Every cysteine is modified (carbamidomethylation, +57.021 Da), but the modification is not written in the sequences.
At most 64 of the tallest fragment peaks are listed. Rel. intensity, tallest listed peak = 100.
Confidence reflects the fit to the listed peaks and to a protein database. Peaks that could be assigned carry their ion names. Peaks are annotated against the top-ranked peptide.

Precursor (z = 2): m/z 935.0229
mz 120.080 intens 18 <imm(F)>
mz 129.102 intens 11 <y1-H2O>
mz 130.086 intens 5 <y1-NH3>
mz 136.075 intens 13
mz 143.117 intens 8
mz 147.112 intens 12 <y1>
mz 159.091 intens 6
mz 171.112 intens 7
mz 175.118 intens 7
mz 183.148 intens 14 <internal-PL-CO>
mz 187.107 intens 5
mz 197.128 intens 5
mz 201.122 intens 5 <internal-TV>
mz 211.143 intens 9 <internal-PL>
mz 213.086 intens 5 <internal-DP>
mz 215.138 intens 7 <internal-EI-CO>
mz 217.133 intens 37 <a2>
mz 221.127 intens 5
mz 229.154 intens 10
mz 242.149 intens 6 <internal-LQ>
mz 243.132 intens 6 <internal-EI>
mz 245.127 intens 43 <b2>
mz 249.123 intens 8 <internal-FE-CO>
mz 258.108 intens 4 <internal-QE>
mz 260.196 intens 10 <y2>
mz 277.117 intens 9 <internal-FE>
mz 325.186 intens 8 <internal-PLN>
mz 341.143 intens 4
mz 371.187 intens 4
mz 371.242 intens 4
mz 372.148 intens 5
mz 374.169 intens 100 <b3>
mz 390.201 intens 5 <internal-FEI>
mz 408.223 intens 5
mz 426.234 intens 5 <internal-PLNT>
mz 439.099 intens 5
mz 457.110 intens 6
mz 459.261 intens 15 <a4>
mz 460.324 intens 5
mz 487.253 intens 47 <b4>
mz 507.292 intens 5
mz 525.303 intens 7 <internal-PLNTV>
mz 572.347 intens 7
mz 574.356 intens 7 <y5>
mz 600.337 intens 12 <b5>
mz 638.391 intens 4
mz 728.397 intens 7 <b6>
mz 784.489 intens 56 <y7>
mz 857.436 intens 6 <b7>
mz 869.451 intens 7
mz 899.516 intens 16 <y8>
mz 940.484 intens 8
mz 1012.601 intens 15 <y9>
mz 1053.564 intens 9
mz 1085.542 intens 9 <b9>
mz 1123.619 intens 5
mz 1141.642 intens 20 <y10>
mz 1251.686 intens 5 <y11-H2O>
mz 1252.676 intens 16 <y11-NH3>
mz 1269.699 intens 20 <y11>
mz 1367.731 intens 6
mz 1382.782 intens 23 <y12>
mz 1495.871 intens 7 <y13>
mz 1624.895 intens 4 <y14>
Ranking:
1. PFEILQELDPLNTVIK, probability 0.99
Modified residues: none
Molecular formula: C87H141N19O26
Precursor error: +0.9 ppm
Intensity explained: 80%
Bond coverage: 11 of 15
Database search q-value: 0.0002
Measured neutral mass: 1868.031 Da

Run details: Sample details: organism: human gut metagenome; material: feces (ex vivo cultured gut microbiota). For digestion, trypsin was used. Spectra were recorded on Orbitrap Exploris 480 using HCD fragmentation.